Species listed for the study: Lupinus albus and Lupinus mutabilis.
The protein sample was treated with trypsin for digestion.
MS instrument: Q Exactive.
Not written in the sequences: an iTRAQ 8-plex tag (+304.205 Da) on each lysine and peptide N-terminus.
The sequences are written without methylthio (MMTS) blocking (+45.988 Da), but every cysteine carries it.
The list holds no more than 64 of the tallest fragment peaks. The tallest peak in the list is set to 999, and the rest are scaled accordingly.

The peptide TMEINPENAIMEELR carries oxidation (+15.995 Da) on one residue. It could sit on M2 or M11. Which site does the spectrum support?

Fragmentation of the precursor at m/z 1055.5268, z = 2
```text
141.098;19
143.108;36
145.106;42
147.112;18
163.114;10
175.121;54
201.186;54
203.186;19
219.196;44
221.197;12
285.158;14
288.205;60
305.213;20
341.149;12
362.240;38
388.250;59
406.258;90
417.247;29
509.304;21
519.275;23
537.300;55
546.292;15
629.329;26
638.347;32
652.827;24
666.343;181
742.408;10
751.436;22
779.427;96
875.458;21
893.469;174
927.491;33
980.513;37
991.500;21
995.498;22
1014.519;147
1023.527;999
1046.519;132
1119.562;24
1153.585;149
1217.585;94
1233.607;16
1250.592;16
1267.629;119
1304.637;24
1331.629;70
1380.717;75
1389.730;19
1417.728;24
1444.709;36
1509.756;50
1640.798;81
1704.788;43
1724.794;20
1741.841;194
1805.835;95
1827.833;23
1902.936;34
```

Evidence: b3 at 666.343, b4 at 779.427 and b5 at 893.469. Fits M11. Does not fit M2. Answer: M11 (TMEINPENAIM(+15.99)EELR).

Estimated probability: 99%
Ions assigned: 175.121 [y1] | 288.205 [y2] | 305.213 [tag ion] | 406.258 [b1] | 417.247 [y3] | 509.304 [a2] | 537.300 [b2] | 546.292 [y4] | 629.329 [y5-CH4SO] | 638.347 [a3] | 666.343 [b3] | 742.408 [y6-CH4SO] | 751.436 [a4] | 779.427 [b4] | 875.458 [b5-H2O] | 893.469 [b5] | 927.491 [y8-CH4SO] | 991.500 [y8] | 1023.527 [precursor-CH4SO++] | 1046.519 [precursor-H2O++] | 1119.562 [b7] | 1153.585 [y10-CH4SO] | 1217.585 [y10] | 1233.607 [b8] | 1267.629 [y11-CH4SO] | 1304.637 [b9] | 1331.629 [y11] | 1380.717 [y12-CH4SO] | 1389.730 [a10] | 1417.728 [b10] | 1444.709 [y12] | 1509.756 [y13-CH4SO] | 1640.798 [y14-CH4SO] | 1704.788 [y14] | 1805.835 [b13-NH3]